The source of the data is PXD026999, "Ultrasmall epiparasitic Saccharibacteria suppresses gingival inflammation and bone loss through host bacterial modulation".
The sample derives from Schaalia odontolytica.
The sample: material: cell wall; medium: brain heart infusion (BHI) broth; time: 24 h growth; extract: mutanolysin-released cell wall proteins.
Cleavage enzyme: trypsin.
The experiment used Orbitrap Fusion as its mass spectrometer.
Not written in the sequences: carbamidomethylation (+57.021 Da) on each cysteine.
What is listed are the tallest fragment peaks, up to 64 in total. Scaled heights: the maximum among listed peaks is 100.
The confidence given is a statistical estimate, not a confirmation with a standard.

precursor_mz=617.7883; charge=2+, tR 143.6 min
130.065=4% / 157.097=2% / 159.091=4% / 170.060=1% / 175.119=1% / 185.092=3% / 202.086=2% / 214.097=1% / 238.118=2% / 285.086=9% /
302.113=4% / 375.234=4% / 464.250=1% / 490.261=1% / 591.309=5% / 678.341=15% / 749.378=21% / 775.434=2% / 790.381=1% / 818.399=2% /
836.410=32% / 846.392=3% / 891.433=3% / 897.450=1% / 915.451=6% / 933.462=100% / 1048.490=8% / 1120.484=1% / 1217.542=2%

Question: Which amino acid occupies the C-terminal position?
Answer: Arginine, symbol R.

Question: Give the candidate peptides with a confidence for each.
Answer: WDPSASTDSLR, near certain

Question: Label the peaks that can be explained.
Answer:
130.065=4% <?> / 157.097=2% <int PS-28> / 159.091=4% <imm W> / 170.060=1% <?> / 175.119=1% <y1> / 185.092=3% <int PS> / 202.086=2% <?> / 214.097=1% <?> / 238.118=2% <?> / 285.086=9% <?> /
302.113=4% <b2> / 375.234=4% <y3> / 464.250=1% <?> / 490.261=1% <y4> / 591.309=5% <y5> / 678.341=15% <y6> / 749.378=21% <y7> / 775.434=2% <?> / 790.381=1% <?> / 818.399=2% <y8-18> /
836.410=32% <y8> / 846.392=3% <?> / 891.433=3% <?> / 897.450=1% <?> / 915.451=6% <y9-18> / 933.462=100% <y9> / 1048.490=8% <y10> / 1120.484=1% <?> / 1217.542=2% <?>

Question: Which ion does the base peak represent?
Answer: The ion at m/z 933.462 is y9, corresponding to the last 9 residues (PSASTDSLR), charge 1+.

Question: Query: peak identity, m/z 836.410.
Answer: That peak, m/z 836.410, is y8: the last 8 residues (SASTDSLR), charge 1+.